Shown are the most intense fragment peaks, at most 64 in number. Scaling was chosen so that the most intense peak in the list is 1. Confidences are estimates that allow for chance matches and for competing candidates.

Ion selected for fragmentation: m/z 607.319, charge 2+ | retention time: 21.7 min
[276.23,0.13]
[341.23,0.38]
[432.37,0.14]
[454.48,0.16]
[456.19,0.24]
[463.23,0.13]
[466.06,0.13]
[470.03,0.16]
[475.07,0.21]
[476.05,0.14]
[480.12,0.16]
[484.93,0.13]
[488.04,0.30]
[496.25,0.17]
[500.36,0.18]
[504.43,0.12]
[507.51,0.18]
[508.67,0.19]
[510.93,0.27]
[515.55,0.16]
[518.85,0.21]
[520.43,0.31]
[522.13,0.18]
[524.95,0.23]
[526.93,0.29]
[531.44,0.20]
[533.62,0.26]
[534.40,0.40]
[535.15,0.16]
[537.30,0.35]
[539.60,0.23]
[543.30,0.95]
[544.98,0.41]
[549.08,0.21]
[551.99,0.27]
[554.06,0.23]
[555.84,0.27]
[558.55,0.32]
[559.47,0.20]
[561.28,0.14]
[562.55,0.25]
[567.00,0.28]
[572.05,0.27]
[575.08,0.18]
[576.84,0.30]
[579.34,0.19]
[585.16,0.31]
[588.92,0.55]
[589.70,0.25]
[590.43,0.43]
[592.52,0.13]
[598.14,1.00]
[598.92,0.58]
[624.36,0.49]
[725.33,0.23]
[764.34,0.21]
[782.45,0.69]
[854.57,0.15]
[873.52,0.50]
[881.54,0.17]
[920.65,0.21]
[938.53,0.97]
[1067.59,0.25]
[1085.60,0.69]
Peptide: KFGVGTPADH(+57.02)K
Estimated probability: 75%
Observed mass: 1212.623 Da
Marked peaks: b2 = 276.23, y2 = 341.23, b4 = 432.37, y3 = 456.19, y9++ = 470.03, b10++ or y10-H2O++ = 534.40, y10++ = 543.30, b6 = 590.43, precursor-H2O++ = 598.14, y5 = 624.36, y6 = 725.33, y7 = 782.45, b9 = 873.52, y8 = 881.54, y9 = 938.53, b10 = 1067.59, y10 = 1085.60

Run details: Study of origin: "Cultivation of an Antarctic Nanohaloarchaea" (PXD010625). Sample conditions: run type: fraction series; organism: Candidatus Nanohaloarchaeum antarcticus with Halorubrum lacusprofundi (enrichment co-culture); material: cells (whole cell protein extract); extract: SDS-PAGE gel slice, in-gel trypsin digest; fraction: gel slice 175-315 kDa. The sample was digested using trypsin. MS/MS acquired on Orbitrap Fusion Lumos. Fragment masses are of low resolution, good to about 0.5 m/z.